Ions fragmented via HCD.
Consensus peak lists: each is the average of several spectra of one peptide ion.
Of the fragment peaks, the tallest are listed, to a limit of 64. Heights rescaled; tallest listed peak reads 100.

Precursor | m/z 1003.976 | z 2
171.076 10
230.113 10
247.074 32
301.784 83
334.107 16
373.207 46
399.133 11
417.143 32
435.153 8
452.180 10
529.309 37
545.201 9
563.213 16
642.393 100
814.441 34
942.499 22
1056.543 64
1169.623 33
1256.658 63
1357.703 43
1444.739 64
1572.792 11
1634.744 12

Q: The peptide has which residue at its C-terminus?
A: Lysine, K.

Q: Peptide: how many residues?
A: The peptide has 18 residues.

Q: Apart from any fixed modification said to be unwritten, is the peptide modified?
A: No, there is none to report.

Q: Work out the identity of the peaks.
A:
373.207 → y3
529.309 → y4
642.393 → y5
814.441 → y7
942.499 → y8
1056.543 → y9
1169.623 → y10
1256.658 → y11
1357.703 → y12
1444.739 → y13
1572.792 → y14
247.074 → b2
334.107 → b3
435.153 → b4
563.213 → b5
1634.744 → b15
417.143 → b4-H2O
545.201 → b5-H2O
230.113 → internal-TQ

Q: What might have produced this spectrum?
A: MDSTQSTSLNQGDIRPEK [very strong, 99%]

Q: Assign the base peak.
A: m/z 642.393 is due to y5, that is, the last 5 residues (IRPEK), charge 1+.

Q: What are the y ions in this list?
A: y3, y4, y5, y7, y8, y9, y10, y11, y12, y13 and y14.

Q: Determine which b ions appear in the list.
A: b2, b3, b4, b5 and b15.